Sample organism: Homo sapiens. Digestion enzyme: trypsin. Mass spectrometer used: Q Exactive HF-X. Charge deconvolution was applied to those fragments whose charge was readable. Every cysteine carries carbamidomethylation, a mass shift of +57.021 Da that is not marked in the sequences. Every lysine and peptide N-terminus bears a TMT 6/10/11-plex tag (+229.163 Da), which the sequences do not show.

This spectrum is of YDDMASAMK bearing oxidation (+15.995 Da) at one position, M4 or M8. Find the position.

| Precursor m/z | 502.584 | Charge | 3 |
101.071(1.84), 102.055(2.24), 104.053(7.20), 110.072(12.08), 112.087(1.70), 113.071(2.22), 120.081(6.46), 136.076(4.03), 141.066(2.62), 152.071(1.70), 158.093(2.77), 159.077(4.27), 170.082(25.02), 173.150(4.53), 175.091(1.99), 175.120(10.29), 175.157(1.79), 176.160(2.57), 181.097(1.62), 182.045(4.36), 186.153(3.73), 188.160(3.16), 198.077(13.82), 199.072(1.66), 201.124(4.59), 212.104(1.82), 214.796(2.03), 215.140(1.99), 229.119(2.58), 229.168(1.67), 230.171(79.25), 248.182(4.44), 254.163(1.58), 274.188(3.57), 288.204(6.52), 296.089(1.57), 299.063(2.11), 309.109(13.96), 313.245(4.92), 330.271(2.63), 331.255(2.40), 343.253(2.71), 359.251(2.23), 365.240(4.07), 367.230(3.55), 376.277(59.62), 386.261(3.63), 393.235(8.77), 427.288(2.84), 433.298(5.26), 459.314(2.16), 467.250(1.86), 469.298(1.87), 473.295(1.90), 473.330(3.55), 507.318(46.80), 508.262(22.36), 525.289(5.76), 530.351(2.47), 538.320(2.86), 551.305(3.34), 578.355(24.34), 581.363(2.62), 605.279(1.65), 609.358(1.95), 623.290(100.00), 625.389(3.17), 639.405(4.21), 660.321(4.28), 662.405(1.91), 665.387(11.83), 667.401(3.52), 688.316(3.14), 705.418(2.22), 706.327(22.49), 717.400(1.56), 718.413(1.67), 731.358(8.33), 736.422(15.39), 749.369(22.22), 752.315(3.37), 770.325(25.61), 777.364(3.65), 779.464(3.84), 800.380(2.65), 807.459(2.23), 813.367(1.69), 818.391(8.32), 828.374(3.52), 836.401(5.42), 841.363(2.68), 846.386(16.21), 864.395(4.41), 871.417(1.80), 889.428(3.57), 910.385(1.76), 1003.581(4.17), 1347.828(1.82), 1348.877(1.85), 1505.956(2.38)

The signal assigned to y2 at 507.318, y3 at 578.355 and b4 at 770.325 is compatible with M4 and not with M8. The position is M4, as in YDDM(ox)ASAMK.

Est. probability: 0.99
Fragment annotation:
104.05,imm M
136.08,imm Y
141.07,internal AS-H2O
159.08,internal AS
230.17,tag ion
254.16,y2++
359.25,y1-NH3
365.24,a1
376.28,y1
393.24,b1
507.32,y2
508.26,b2
578.36,y3
605.28,b3-H2O
623.29,b3
665.39,y4
706.33,b4-CH4SO
718.41,y5-H2O
736.42,y5
752.32,b4-H2O
770.33,b4
777.36,b5-CH4SO
813.37,a5
841.36,b5
864.40,b6-CH4SO
910.39,b6-H2O